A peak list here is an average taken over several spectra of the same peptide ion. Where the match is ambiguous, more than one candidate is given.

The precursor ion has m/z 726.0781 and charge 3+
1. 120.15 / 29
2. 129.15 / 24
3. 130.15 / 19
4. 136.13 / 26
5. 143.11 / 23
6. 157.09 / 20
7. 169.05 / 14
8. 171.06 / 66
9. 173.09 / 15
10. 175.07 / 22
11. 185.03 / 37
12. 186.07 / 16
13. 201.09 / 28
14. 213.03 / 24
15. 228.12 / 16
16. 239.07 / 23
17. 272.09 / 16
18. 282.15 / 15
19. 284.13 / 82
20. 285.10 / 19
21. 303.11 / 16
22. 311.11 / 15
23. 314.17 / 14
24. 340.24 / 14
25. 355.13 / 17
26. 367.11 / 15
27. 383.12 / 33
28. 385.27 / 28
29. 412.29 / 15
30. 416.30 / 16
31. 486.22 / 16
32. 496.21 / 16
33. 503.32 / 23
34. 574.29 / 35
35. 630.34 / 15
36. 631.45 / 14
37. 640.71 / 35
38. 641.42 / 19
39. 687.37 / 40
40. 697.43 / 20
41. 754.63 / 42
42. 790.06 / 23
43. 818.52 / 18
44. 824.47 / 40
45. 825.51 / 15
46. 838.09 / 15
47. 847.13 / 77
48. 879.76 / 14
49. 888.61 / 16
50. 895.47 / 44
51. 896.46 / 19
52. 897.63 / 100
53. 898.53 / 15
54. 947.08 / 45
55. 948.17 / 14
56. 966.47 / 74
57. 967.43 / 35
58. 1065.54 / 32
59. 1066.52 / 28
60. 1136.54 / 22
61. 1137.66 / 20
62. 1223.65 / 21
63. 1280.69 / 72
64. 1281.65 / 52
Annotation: 175.07 [y1 +R], 303.11 [y3 +GA], 416.30 [y4 +L], 503.32 [y5 +S], 574.29 [y6 +A], 687.37 [y7 +L], 824.47 [y8 +H], 895.47 [y9 +A], 966.47 [y10 +A], 1065.54 [y11 +V], 1136.54 [y12 +A], 1223.65 [y13 +S], 1280.69 [y14 +G], 640.71 [y14++], 697.43 [y15++ +I], 754.63 [y17++ +GG], 790.06 [y18++ +A], 818.52 [y19++ +G], 847.13 [y20++ +G], 897.63 [y21++ +T], 947.08 [y22++ +V], 171.06 [b2 +VA], 284.13 [b3 +I], 383.12 [b4 +V], 157.09 [y1-H2O], 228.12 [y2-H2O], 486.22 [y5-NH3], 888.61 [y21-H2O++], 143.11 [a2], 825.51 [y8 13C], 967.43 [y10 13C], 1137.66 [y12 13C]
Candidate: VAIVTGGAGGIGSAVAAHLASLGAR
P(correct): 99%
Not ruled out: none
Calculated mass: 2175.2124 Da | Intensity explained: 64% | Order not shown by the fragments: V1-A2, G23-A24

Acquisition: Taxon: Zea mays. These are HCD spectra. Fragment masses are of low resolution, good to about 0.5 m/z.